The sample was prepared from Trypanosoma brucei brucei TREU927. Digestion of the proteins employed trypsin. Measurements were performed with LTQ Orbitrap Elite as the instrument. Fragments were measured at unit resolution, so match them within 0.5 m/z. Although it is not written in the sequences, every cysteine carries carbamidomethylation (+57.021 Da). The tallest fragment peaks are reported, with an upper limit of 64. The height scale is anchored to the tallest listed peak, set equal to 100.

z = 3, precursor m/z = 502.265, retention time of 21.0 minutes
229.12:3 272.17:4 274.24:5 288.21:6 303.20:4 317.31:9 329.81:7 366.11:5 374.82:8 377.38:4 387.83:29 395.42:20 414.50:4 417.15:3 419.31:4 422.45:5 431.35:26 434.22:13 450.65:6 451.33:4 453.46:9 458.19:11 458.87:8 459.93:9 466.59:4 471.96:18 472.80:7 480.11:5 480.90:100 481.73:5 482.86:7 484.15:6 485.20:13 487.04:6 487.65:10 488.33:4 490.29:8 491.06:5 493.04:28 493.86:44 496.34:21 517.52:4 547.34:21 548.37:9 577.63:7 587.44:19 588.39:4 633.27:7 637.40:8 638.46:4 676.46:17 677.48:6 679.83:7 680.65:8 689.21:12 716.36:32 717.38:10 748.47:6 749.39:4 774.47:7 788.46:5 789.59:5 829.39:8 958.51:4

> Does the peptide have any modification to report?
The answer is no.

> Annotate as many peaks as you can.
303.20	y2 +RK
434.22	y3 +M
547.34	y4 +L
676.46	y5 +E
395.42	y6²⁺ +L
459.93	y7²⁺ +E
517.52	y8²⁺ +D
716.36	b6
829.39	b7 +L
958.51	b8 +E
679.83	b11²⁺ +LMR
496.34	precursor-H2O³⁺
548.37	y4 M+1
677.48	y5 M+1
717.38	b6 M+1

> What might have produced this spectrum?
1. RLSDDELELMRK (high)

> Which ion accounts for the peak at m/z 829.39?
The ion observed at m/z 829.39 is b7. It represents the first 7 residues (RLSDDEL), charge 1+.